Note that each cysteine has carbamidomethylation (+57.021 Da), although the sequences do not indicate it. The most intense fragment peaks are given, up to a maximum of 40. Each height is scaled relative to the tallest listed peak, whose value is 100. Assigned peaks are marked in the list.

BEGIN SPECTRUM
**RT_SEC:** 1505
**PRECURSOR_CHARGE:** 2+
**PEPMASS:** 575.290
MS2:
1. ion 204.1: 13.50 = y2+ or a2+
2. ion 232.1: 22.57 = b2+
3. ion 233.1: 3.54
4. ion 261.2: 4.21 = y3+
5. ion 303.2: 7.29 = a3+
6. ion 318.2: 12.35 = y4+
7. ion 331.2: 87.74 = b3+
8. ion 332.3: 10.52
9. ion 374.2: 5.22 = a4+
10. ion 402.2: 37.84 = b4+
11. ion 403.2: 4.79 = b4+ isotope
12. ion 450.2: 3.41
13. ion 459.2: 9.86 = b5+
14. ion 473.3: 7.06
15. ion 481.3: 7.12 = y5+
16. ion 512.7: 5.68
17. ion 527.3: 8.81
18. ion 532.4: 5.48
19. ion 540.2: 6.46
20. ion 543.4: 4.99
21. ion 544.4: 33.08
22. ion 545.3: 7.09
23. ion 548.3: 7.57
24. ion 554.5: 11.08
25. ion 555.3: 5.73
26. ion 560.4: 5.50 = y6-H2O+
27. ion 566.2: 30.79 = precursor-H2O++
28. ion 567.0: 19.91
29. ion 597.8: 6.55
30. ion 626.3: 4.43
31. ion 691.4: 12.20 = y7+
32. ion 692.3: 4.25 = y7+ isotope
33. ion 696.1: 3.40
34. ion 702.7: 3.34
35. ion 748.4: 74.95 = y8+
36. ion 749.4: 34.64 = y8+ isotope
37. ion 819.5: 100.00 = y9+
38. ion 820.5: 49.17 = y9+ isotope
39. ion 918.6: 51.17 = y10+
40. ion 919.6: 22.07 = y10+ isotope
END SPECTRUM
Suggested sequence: CAVAGIPYGGGK [99%]
Molecular formula: C50H80N14O15S | Intensity explained: 79% | Backbone bonds with an ion: 7 of 11

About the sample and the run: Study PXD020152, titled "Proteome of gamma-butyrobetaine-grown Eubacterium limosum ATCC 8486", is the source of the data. Organism: Eubacterium limosum. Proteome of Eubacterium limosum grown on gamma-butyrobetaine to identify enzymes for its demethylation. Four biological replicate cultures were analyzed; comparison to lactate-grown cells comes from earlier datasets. Conditions of this sample: strain: ATCC 8486; genome: CP019962.1; material: cells; treatment: gamma-butyrobetaine as growth substrate; dose: 50 mM; medium: defined anaerobic low salt medium. Protein digestion was performed with trypsin. Mass spectrometer used: Orbitrap Fusion. Fragment m/z values are accurate only to about 0.5.